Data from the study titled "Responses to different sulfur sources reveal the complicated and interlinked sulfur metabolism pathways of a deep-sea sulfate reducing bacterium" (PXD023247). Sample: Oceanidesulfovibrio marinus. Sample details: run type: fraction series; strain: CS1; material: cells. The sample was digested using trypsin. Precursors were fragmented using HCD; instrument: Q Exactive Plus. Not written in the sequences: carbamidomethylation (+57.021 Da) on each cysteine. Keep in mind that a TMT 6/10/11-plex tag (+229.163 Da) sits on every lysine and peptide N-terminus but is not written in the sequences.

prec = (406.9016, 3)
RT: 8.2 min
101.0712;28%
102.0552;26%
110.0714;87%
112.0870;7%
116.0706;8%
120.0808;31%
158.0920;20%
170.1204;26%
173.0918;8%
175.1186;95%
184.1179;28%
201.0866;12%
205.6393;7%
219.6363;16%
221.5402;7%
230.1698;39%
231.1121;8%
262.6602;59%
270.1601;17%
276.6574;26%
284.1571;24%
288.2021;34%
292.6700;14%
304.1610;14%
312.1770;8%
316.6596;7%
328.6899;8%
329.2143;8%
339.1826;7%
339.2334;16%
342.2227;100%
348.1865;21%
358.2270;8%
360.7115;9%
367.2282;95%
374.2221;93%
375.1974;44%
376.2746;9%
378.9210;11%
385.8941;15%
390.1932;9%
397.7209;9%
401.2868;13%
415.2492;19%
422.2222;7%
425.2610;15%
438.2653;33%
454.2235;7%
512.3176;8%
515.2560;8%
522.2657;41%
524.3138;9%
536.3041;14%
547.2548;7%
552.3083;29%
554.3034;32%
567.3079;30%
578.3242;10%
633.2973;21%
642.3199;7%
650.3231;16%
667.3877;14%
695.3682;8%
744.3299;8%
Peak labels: [(175.12, "y1 +R"), (312.18, "y2 +H"), (425.26, "y3 +I"), (554.30, "y4 +E"), (667.39, "y5 +I"), (358.23, "b1 +Q"), (415.25, "b2 +G"), (552.31, "b3 +H"), (276.66, "b3^2"), (397.72, "b5^2 +IE"), (158.09, "y1-NH3"), (524.31, "a3"), (101.07, "imm Q"), (102.06, "imm E"), (110.07, "imm H"), (112.09, "imm R-NH3"), (230.17, "intact tag")]
Candidates:
1. QGHIEIHR - very strong, 99%
PTMs: only the fixed ones | Share of listed intensity explained: 32% | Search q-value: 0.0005 | Protein match: FxsA family protein (DQK91_14890, A0A6P1ZGG8) | Residues: 122-129 | Measured neutral mass: 1217.683 Da
Likely interfering peptide: HAEQFAER (3+, m/z 406.21): y2 304.16, y3 375.20, b2 438.27, y4 522.27, b3 567.31, y5 650.32, b4 695.37